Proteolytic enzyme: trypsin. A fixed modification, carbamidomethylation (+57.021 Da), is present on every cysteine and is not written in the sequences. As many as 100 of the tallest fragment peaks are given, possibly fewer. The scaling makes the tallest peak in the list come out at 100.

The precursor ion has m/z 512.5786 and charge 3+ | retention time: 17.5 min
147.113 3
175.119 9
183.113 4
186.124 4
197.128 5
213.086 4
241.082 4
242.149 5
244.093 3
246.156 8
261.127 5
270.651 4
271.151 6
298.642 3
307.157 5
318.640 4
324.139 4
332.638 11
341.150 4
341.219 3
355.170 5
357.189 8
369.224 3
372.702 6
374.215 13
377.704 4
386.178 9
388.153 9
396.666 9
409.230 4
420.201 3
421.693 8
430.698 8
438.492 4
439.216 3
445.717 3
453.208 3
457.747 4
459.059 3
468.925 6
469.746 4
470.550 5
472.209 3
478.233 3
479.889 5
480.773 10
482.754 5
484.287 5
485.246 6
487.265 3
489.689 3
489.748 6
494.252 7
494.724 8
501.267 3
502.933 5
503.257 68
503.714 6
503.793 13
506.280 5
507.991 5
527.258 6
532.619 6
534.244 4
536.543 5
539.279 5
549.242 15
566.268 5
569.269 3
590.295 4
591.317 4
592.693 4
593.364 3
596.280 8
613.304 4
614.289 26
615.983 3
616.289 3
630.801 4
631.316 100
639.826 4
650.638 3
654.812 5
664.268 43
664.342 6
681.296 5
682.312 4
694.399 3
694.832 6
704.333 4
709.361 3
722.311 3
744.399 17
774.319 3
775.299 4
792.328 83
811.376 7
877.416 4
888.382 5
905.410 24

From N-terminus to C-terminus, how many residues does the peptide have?
12 residues.

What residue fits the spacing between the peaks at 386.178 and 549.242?
Between the peaks lies a gap of 163.064, matching tyrosine (Y), for which the residue mass is 163.063.

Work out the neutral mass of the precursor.
Taking the proton mass 1.00728 off the m/z and then multiplying by 3 gives 1534.714 Da.

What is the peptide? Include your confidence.
NRDYDQLQEQAR
Match confidence: 99%

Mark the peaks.
175.119 -> y1 | 246.156 -> y2 | 374.215 -> y3 | 503.257 -> y4 | 631.316 -> y5 | 744.399 -> y6 | 372.702 -> y6++ | 271.151 -> b2 | 386.178 -> b3 | 549.242 -> b4 | 664.268 -> b5 | 332.638 -> b5++ | 792.328 -> b6 | 396.666 -> b6++ | 905.410 -> b7 | 453.208 -> b7++ | 357.189 -> y3-NH3 | 485.246 -> y4-H2O | 613.304 -> y5-H2O | 614.289 -> y5-NH3 | 307.157 -> y5-H2O++ | 774.319 -> b6-H2O | 775.299 -> b6-NH3 | 388.153 -> b6-NH3++ | 888.382 -> b7-NH3 | 877.416 -> a7 | 242.149 -> internal QL | 244.093 -> internal DQ

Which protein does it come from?
Uncharacterized protein (TGME49_230340, S8GB40), residues 596 to 607.